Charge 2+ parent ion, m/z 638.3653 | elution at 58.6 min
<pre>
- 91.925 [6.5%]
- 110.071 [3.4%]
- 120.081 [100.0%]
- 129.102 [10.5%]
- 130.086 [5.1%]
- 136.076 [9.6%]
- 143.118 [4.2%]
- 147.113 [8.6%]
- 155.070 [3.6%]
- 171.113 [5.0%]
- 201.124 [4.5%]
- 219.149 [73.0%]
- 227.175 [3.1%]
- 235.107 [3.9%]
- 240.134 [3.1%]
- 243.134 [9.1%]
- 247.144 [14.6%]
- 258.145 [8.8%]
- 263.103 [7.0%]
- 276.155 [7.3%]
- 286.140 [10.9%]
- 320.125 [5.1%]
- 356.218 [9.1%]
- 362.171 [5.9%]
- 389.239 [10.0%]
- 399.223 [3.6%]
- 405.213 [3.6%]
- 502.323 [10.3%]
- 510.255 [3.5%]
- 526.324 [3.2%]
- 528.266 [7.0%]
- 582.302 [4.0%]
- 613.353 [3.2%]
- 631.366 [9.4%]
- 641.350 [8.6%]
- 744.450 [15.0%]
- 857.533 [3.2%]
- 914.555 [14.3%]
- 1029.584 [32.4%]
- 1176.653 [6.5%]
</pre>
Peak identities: 147.113 (y1), 276.155 (y2), 389.239 (y3), 502.323 (y4), 631.366 (y5), 744.450 (y6), 857.533 (y7), 914.555 (y8), 1029.584 (y9), 1176.653 (y10), 247.144 (b2), 362.171 (b3), 129.102 (y1-H2O), 130.086 (y1-NH3), 258.145 (y2-H2O), 613.353 (y5-H2O), 219.149 (a2), 143.118 (int. GL-CO), 171.113 (int. GL), 227.175 (int. LL), 235.107 (int. FN[Deamidated]-CO), 243.134 (int. LE), 263.103 (int. FN[Deamidated]), 286.140 (int. N[Deamidated]GL), 320.125 (int. FN[Deamidated]G), 356.218 (int. LLE), 399.223 (int. N[Deamidated]GLL), 120.081 (Imm-F)
Proposed peptides:
* VFN[Deamidated]GLLELLEK (secure)
Molecular formula: C60H98N12O18
Precursor error: +3.0 ppm
Protein match: Uncharacterized protein (Cthe_1837, A3DGH9)
Location: 115-125
Taxon: Acetivibrio thermocellus
Residues the ladder does not order: none

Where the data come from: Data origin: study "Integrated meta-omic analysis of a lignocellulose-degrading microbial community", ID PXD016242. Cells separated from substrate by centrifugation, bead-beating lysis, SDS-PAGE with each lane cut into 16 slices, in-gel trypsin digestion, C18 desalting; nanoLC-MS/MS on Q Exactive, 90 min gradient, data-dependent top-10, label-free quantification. Conditions of this sample: organism: SEM1b microbial consortium (Ruminiclostridium thermocellum, Coprothermobacter proteolyticus, Methanothermobacter thermautotrophicus and others); material: cells from culture; medium: spruce cellulose medium; time: 13 h. Proteins were cut into peptides with trypsin. Which instrument and fragmentation? Q Exactive and HCD.